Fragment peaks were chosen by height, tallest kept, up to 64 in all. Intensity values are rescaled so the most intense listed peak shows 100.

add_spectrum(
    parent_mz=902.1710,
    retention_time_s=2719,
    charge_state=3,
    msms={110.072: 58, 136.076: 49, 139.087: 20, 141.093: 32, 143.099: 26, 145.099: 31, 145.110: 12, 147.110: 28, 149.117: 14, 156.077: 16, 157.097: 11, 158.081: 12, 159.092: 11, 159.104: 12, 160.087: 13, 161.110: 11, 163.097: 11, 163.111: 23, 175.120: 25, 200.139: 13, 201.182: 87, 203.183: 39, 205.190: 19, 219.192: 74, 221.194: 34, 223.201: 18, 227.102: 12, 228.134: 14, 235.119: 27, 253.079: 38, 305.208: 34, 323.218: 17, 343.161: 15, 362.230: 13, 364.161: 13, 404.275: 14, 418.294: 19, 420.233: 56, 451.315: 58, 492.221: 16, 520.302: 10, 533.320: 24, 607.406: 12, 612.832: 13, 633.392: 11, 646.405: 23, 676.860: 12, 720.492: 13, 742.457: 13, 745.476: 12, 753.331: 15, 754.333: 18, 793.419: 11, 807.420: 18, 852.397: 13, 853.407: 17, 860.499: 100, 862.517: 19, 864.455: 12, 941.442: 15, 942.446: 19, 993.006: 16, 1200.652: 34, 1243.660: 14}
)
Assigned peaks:
- y1 +K[+304.2054], 451.315
- y3 +GV, 607.406
- y4 +I, 720.492
- y8(2+), 742.457
- b1 +[+304.2054]-G, 362.230
- b3 +SA, 520.302
- b4 +L, 633.392
- b5 +C[+57.0215], 793.419
- b6 +A, 864.455
- b13(2+), 993.006
Best candidate: [+304.2054]-GSALC[+57.0215]ALEDK[+304.2054]SEDIGVK[+304.2054] - high, 90%
Modified residues: an iTRAQ 8-plex tag on the N-terminus, carbamidomethylation on C5, an iTRAQ 8-plex tag on K10 and an iTRAQ 8-plex tag on K17 | Theoretical neutral mass: 2703.4881 Da | Precursor error: +1.1 ppm | Explained intensity: 11% | Cleavages seen: 9 of 16 | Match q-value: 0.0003 | From protein: Elongation factor Tu (C7M84_023238, A0A3R7QM95) | Protein positions: 219-235 | Precursor neutral mass: 2703.491 Da

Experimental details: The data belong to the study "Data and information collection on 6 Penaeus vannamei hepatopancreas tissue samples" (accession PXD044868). The sample was prepared from Penaeus vannamei. Experimental condition: material: hepatopancreas; treatment: white spot syndrome virus infection; time: 12 h post infection. The protease used was trypsin. Measurements were performed with Q Exactive HF as the instrument.